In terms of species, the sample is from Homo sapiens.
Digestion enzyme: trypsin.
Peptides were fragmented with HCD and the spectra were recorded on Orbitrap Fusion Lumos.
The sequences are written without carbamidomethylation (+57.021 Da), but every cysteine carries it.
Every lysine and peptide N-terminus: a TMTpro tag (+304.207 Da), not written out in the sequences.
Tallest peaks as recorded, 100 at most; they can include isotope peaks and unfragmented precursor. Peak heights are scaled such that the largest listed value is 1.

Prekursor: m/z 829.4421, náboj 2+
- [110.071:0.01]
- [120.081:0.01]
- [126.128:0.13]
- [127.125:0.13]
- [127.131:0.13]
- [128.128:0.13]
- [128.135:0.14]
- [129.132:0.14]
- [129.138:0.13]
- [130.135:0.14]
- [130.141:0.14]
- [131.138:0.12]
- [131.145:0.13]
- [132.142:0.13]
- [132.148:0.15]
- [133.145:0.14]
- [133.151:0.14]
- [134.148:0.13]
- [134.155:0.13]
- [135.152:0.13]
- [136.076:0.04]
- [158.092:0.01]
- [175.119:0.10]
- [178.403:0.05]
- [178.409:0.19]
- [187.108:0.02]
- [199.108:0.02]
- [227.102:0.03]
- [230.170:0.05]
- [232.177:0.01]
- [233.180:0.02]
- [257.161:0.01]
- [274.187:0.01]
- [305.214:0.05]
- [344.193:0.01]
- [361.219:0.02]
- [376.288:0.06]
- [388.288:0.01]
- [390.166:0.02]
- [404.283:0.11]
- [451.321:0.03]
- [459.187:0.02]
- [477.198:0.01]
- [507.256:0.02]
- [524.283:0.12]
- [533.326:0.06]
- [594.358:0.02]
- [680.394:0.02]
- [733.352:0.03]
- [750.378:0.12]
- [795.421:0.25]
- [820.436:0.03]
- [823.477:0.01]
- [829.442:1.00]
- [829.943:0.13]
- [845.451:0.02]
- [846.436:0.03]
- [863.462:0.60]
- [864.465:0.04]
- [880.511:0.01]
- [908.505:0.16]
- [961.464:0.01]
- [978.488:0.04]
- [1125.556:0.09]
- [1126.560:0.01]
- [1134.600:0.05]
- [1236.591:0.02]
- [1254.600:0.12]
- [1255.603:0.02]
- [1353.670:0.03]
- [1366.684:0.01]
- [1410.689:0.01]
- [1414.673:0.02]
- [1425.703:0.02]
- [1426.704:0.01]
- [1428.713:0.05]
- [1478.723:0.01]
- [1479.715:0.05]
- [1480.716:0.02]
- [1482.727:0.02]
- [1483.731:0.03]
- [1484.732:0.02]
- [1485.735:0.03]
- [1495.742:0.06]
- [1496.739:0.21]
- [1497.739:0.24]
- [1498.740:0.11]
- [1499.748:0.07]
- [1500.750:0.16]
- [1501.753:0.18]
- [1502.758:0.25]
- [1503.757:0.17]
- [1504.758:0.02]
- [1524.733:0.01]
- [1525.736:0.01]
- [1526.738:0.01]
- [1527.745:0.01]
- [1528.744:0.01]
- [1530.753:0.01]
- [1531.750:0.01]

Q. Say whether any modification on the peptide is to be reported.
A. No reportable modification.

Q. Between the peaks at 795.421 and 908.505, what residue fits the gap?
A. The peaks are 113.084 apart, matching leucine or isoleucine (L/I) with residue mass 113.084.

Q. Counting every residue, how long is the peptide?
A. Length: 11 residues.

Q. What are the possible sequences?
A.
* VEFDLPEYSVR, probability 99%

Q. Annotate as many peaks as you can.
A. 120.081 is immonium F, 126.128 is reporter ion, 127.125 is reporter ion, 127.131 is reporter ion, 128.128 is reporter ion, 128.135 is reporter ion, 129.132 is reporter ion, 129.138 is reporter ion, 130.135 is reporter ion, 130.141 is reporter ion, 131.138 is reporter ion, 131.145 is reporter ion, 132.142 is reporter ion, 132.148 is reporter ion, 133.145 is reporter ion, 133.151 is reporter ion, 134.148 is reporter ion, 134.155 is reporter ion, 135.152 is reporter ion, 136.076 is immonium Y, 158.092 is y1-NH3, 175.119 is y1, 187.108 is internal-SV, 199.108 is internal-PE-CO, 227.102 is internal-PE, 257.161 is y2-NH3, 274.187 is y2, 305.214 is tag ion, 344.193 is y3-NH3, 361.219 is y3, 376.288 is a1, 390.166 is internal-PEY, 404.283 is b1, 477.198 is internal-PEYS, 507.256 is y4-NH3, 524.283 is y4, 533.326 is b2, 680.394 is b3, 733.352 is y6-NH3, 750.378 is y6, 795.421 is b4, 820.436 is precursor-H2O++, 829.442 is precursor++, 829.943 is precursor++ isotope, 845.451 is y7-H2O, 846.436 is y7-NH3, 863.462 is y7, 864.465 is y7 isotope, 880.511 is a5, 908.505 is b5, 961.464 is y8-NH3, 978.488 is y8, 1125.556 is y9, 1126.560 is y9 isotope, 1134.600 is b7, 1236.591 is y10-H2O, 1254.600 is y10, 1255.603 is y10 isotope, 1366.684 is b9-H2O

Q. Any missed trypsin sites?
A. Missed sites: 0.

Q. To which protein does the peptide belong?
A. Sorting nexin-30 (SNX30, Q5VWJ9), residues 120 to 130.

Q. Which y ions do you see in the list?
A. y1, y2, y3, y4, y6, y7, y8, y9 and y10.